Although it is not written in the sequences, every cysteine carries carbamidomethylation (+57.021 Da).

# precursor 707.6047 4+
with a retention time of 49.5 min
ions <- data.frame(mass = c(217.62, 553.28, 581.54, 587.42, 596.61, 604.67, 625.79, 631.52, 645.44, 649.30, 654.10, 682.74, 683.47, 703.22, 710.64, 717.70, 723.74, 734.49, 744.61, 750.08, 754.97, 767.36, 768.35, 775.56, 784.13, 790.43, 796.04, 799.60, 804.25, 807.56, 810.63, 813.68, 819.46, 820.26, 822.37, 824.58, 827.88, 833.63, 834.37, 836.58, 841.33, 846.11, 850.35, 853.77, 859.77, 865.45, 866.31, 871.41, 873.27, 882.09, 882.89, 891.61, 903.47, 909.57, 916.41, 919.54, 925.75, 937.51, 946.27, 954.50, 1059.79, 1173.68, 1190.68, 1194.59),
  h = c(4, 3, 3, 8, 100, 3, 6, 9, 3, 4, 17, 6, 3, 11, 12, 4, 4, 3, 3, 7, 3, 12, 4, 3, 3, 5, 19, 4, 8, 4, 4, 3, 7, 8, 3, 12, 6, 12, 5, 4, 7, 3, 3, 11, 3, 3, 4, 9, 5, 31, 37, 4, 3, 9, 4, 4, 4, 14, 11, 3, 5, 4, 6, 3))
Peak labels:
- 882.09: y(16)²⁺
- 937.51: b(8)
- 833.63: y(22)³⁺
- 824.58: b(7)
- 767.36: y(13)²⁺
- 946.27: y(17)²⁺
- 703.22: precursor-H2O⁴⁺
- 853.77: y(15)²⁺
- 871.41: y(23)³⁺
- 909.57: a(8) or y(24)³⁺
- 819.46: b(15)²⁺
- 1059.79: y(19)²⁺
- 799.60: y(7)-NH3
- 919.54: b(8)-H2O
- 717.70: y(6)
Top candidate: TDLNHENLKGGDDLDPNYVLSSRVR, probability 99%
PTMs: none
Chemical formula: C119H191N37O43
Calculated mass: 2826.3896 Da
Intensity explained: 29%
Bond coverage: 10 of 24
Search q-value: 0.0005
Source protein: Creatine kinase M-type (CKM, A0A6J0T6F6)
Precursor neutral mass: 2826.390 Da

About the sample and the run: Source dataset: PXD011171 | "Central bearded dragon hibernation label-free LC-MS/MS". The sample was sourced from Pogona vitticeps. Digested with trypsin. Acquisition was done on Orbitrap Fusion Lumos. Low-resolution MS/MS; allow 0.5 m/z on fragment masses.